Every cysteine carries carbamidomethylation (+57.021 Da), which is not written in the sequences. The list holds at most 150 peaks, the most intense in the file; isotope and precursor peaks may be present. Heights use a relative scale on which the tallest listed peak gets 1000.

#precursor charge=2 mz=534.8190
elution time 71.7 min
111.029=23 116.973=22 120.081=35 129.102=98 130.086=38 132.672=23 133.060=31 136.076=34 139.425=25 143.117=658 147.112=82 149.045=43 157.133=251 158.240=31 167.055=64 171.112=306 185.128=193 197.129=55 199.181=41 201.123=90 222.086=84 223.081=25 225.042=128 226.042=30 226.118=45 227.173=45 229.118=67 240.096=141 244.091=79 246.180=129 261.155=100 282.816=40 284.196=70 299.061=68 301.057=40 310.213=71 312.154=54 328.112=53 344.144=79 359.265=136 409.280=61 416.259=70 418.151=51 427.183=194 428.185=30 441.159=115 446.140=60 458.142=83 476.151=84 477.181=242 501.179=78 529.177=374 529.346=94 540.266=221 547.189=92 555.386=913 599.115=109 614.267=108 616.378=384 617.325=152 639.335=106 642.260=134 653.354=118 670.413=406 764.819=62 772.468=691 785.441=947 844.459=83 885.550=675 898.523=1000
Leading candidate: GLLDDPVIVK, probability 99%
PTMs: none | Theoretical neutral mass: 1067.6227 Da | Explained intensity: 49% | Bonds covered: 7 of 9 | Precursor neutral mass: 1067.623 Da | Residues whose order the peaks leave open: G1-L2, P6-V7
Peak labels: 147.112 = y1 | 246.180 = y2 | 359.265 = y3 | 555.386 = y5 | 670.413 = y6 | 785.441 = y7 | 898.523 = y8 | 171.112 = b2 | 284.196 = b3 | 129.102 = y1-H2O | 130.086 = y1-NH3 | 143.117 = a2 | 197.129 = internal-PV | 199.181 = internal-LL-CO | 201.123 = internal-LD-CO | 227.173 = internal-LL | 229.118 = internal-LD | 310.213 = internal-PVI | 312.154 = internal-DPV | 328.112 = internal-DDP | 344.144 = internal-LDD | 409.280 = internal-PVIV | 427.183 = internal-DDPV | 428.185 = internal-DDPV 13C

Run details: Source species: Staphylococcus aureus. The peptides result from digestion with trypsin. Measured on Orbitrap Fusion Lumos.